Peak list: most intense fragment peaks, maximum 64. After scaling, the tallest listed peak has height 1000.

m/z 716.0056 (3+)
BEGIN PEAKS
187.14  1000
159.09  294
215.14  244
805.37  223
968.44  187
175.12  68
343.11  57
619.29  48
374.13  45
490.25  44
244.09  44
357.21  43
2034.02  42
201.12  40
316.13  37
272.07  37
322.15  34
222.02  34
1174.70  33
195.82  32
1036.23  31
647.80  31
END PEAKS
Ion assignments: 159.09 (Imm-W); 187.14 (a2); 201.12 (internal SL); 215.14 (b2); 244.09 (internal NE); 316.13 (internal WE); 357.21 (y3-H2O); 490.25 (y4); 619.29 (y5); 805.37 (y6); 968.44 (y7)
Top candidate: TIYSVNEGNSLYWEDEVK
Probability: 90%
PTMs: none
Mass error: +2.2 ppm
Cleavages seen: 5 of 17
Species: Sordaria macrospora
Precursor neutral mass: 2144.995 Da
Order not fixed by the main ion series: T1-I2, Y3-L11, D15-K18

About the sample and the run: Sample: Sordaria macrospora. Conditions of this sample: material: mycelium, biotin affinity-enriched proteins; medium: Biomalt maize medium. Protease for the digest: trypsin. The peptides were measured on Q Exactive HF. Where isotope peaks gave a fragment's charge, it was converted to its singly charged m/z.